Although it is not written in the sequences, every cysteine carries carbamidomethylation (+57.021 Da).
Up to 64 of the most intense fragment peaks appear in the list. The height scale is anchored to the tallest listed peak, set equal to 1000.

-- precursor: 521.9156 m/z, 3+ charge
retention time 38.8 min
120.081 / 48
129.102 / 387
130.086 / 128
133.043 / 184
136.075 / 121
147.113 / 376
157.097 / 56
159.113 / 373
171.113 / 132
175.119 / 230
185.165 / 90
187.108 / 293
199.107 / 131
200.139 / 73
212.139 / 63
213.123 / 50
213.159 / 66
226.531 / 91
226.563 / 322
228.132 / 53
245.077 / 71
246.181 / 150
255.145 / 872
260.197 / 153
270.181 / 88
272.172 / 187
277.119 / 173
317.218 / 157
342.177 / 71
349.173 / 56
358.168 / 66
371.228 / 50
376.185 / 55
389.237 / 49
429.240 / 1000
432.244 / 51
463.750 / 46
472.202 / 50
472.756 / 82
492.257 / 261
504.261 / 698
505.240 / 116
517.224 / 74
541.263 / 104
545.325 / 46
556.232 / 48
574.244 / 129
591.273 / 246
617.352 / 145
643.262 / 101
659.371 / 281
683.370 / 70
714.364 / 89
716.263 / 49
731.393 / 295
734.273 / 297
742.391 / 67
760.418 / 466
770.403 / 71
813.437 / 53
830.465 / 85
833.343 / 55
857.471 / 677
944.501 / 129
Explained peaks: y1 +K = 147.113 | y2 +L = 260.197 | y3 +E = 389.237 | y4 +D = 504.261 | y5 +L = 617.352 | y6 +N = 731.393 | y7 +V = 830.465 | b5 = 517.224 | b6 +G = 574.244 | b7 +C = 734.273 | b8 +V = 833.343 | y1-H2O = 129.102 | y1-NH3 = 130.086 | y3-H2O = 371.228 | y6-NH3 = 714.364 | y7-NH3 = 813.437 | b2-NH3 = 199.107 | b3-H2O = 255.145 | b6-H2O = 556.232 | b7-H2O = 716.263 | int(NLDE) = 472.202 | immonium C(cam) = 133.043
Peptide candidates:
- KSGEDGCVNLDELK [secure, 99%]
Monoisotopic mass: 1562.7246 Da
Mass error: +0.2 ppm
Cleavages seen: 9 of 13
Observed mass: 1562.725 Da
Cleavage: one end was not made by the enzyme
Stretches of unproven order: K1-D5

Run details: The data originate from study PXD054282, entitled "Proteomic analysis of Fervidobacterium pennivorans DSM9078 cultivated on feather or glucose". This one is from Fervidobacterium pennivorans DSM 9078. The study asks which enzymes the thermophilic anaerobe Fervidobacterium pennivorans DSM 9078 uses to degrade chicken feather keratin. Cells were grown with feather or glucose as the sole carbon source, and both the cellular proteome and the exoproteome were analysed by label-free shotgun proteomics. Experimental condition: strain: DSM 9078; genome: CP003260. Proteins were proteolysed with trypsin. MS used: Orbitrap Exploris 480.